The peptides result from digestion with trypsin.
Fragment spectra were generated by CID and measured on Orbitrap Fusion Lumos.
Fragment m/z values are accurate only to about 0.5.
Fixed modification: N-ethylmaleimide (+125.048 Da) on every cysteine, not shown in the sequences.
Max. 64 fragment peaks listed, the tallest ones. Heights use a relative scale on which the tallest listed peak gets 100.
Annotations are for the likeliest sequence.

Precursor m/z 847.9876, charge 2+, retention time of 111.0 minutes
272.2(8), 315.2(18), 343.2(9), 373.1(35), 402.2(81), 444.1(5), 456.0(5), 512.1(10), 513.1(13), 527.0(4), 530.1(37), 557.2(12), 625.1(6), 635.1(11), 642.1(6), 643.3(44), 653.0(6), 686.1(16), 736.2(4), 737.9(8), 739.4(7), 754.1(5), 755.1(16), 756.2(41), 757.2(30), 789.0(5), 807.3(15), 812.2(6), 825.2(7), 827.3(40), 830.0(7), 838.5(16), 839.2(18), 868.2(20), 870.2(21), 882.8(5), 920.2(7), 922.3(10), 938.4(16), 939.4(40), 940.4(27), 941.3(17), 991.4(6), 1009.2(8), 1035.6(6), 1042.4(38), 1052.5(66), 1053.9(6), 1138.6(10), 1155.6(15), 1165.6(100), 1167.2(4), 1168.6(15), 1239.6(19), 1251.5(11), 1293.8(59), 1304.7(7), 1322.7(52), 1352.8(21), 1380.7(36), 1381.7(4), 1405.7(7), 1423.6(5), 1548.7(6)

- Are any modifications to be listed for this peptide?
  No reportable modification.

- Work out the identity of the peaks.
  315.2 -> y3 +PAK, 402.2 -> y4 +S, 530.1 -> y5 +Q, 643.3 -> y6 +L, 756.2 -> y7 +L, 827.3 -> y8 +A, 1168.6 -> y11 +DII, 1239.6 -> y12 +A, 1352.8 -> y13 +I, 343.2 -> b3 +NEV, 456.0 -> b4 +I, 642.1 -> b6 +AD, 755.1 -> b7 +I, 868.2 -> b8 +I, 939.4 -> b9 +A, 1052.5 -> b10 +L, 1165.6 -> b11 +L, 1293.8 -> b12 +Q, 1380.7 -> b13 +S, 1548.7 -> b15 +PA, 512.1 -> y5-H2O, 513.1 -> y5-NH3, 739.4 -> y7-NH3, 625.1 -> b6-NH3, 922.3 -> b9-NH3, 1381.7 -> b13 iso1

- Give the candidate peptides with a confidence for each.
  NEVIADIIALLQSPAK (99%)

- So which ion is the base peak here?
  The ion at m/z 1165.6 is b11, corresponding to the first 11 residues (NEVIADIIALL), charge 1+.

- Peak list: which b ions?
  b3, b4, b6, b7, b8, b9, b10, b11, b12, b13 and b15.

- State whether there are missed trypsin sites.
  No missed cleavages.

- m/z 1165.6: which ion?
  m/z 1165.6 is labelled b11, which refers to the first 11 residues (NEVIADIIALL), charge 1+.